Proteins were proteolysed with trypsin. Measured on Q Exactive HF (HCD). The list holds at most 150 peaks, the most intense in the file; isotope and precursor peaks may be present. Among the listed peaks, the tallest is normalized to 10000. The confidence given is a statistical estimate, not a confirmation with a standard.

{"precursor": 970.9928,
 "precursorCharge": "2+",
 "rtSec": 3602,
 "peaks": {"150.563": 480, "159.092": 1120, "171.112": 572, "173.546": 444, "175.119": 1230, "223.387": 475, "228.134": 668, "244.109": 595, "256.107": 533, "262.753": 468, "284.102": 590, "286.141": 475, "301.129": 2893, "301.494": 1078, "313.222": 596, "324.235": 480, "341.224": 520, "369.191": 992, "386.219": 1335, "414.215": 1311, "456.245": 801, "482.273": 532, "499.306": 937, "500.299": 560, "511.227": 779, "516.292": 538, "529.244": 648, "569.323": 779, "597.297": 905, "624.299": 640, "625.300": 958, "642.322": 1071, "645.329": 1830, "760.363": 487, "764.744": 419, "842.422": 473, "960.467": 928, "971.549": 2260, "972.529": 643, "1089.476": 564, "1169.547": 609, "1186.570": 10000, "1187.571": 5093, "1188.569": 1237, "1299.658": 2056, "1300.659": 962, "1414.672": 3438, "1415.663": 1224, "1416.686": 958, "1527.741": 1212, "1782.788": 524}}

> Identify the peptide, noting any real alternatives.
#1 WGGLIDLPETVDEQAAAR | 0.99

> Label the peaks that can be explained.
159.092 [imm W] | 171.112 [internal GL] | 175.119 [y1] | 228.134 [internal GGL] | 244.109 [b2] | 301.129 [b3] | 386.219 [a4] | 414.215 [b4] | 516.292 [y5] | 642.322 [b6] | 645.329 [y6] | 760.363 [y7] | 960.467 [y9] | 1169.547 [y11-17] | 1186.570 [y11] | 1187.571 [y11 13C] | 1188.569 [y11 13C2] | 1299.658 [y12] | 1300.659 [y12 13C] | 1414.672 [y13] | 1527.741 [y14]

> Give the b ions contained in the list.
b2, b3, b4 and b6.

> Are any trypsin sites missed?
No missed cleavages.

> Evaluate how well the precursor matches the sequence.
Theoretical m/z = 970.9893, thus error = +3.7 ppm.

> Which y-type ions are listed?
y1, y5, y6, y7, y9, y11, y12, y13 and y14.